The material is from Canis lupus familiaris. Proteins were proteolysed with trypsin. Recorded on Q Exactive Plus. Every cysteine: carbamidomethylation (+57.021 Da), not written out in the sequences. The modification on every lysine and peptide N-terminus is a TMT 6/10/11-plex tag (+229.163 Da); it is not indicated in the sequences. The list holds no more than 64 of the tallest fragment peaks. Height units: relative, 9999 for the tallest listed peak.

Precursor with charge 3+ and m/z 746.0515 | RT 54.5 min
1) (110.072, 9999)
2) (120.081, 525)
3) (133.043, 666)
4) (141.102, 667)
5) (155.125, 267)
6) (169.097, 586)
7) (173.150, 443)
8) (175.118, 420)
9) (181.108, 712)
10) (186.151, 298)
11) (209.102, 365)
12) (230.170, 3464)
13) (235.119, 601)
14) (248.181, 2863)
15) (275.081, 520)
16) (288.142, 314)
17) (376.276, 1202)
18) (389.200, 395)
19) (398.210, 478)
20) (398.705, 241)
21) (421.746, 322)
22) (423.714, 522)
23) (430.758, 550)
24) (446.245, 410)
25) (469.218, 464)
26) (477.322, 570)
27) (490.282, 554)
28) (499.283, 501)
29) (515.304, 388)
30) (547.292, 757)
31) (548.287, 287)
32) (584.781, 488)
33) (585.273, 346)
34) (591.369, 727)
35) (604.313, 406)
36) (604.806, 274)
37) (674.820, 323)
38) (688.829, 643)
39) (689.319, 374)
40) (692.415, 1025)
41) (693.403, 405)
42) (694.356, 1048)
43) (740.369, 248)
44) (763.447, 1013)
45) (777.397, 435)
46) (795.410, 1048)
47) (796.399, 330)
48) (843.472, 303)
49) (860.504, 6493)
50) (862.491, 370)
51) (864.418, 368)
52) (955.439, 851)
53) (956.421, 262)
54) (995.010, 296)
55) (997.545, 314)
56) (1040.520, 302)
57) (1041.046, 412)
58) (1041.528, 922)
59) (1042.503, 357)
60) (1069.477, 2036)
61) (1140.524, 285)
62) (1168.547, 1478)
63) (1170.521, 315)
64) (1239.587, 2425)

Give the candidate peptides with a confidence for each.
SETFTCNVAHPATNTK, firm

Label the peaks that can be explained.
376.28 -> y1; 477.32 -> y2; 591.37 -> y3; 692.42 -> y4; 763.45 -> y5; 860.50 -> y6; 430.76 -> y6 2+; 499.28 -> y7 2+; 446.25 -> b2; 547.29 -> b3; 694.36 -> b4; 795.41 -> b5; 955.44 -> b6; 1069.48 -> b7; 1168.55 -> b8; 1239.59 -> b9; 688.83 -> b10 2+; 843.47 -> y6-NH3; 421.75 -> y6-H2O 2+; 490.28 -> y7-H2O 2+; 777.40 -> b5-H2O; 740.37 -> parent-NH3 3+; 141.10 -> internal PA-CO; 169.10 -> internal PA; 181.11 -> internal AH-CO; 209.10 -> internal AH; 235.12 -> internal HP; 275.08 -> internal CN; 110.07 -> imm(H); 120.08 -> imm(F); 133.04 -> imm(C(cam)); 230.17 -> intact tag

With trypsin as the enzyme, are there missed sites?
No missed sites.